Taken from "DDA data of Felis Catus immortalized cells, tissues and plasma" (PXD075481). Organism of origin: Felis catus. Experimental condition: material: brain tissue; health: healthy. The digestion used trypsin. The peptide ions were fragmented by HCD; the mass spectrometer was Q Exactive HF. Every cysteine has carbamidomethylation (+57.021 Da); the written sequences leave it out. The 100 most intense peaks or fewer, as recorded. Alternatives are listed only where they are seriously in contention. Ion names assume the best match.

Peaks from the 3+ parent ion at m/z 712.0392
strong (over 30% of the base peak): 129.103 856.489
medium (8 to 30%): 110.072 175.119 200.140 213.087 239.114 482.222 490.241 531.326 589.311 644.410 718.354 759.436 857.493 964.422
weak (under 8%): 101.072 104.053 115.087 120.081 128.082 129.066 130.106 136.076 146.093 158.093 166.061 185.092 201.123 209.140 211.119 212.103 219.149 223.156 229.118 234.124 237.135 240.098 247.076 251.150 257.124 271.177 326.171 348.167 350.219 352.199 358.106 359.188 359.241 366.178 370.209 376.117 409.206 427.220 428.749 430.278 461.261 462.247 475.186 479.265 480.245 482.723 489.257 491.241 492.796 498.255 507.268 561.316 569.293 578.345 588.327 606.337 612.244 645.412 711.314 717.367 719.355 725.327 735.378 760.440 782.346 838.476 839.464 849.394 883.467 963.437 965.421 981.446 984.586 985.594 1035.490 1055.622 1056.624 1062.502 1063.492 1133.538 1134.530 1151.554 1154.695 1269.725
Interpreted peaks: 175.12 -> y1; 359.24 -> y3; 430.28 -> y4; 531.33 -> y5; 644.41 -> y6; 759.44 -> y7; 856.49 -> y8; 428.75 -> y8^2; 984.59 -> y9; 492.80 -> y9^2; 1055.62 -> y10; 1154.70 -> y11; 1269.73 -> y12; 240.10 -> b2; 490.24 -> b4; 589.31 -> b5; 718.35 -> b6; 158.09 -> y1-NH3; 271.18 -> y2-NH3; 838.48 -> y8-H2O; 839.46 -> y8-NH3; 212.10 -> a2; 462.25 -> a4; 561.32 -> a5; 185.09 -> PD-CO internal; 200.14 -> AK internal; 201.12 -> VE-CO internal; 209.14 -> HV-CO internal; 213.09 -> PD internal; 223.16 -> IH-CO internal; 229.12 -> VE internal; 237.14 -> HV internal; 251.15 -> IH internal; 326.17 -> PDL internal; 348.17 -> HVE-H2O internal; 350.22 -> IHV internal; 366.18 -> HVE internal; 427.22 -> PDLT internal; 479.27 -> IHVE internal; 498.26 -> PDLTA internal; 569.29 -> PDLTAA internal; 101.07 -> immonium Q; 104.05 -> immonium M; 110.07 -> immonium H; 491.24 -> b4+i; 645.41 -> y6+i; 719.36 -> b6+i; 760.44 -> y7+i; 857.49 -> y8+i; 985.59 -> y9+i; 1056.62 -> y10+i
Top candidate: [Gln->pyro-Glu]-QQIHVEM[Oxidation]DVAKPDLTAALR, high
Theoretical neutral mass: 2133.0888 Da | Matched intensity: 58% | Bonds covered: 15 of 18 | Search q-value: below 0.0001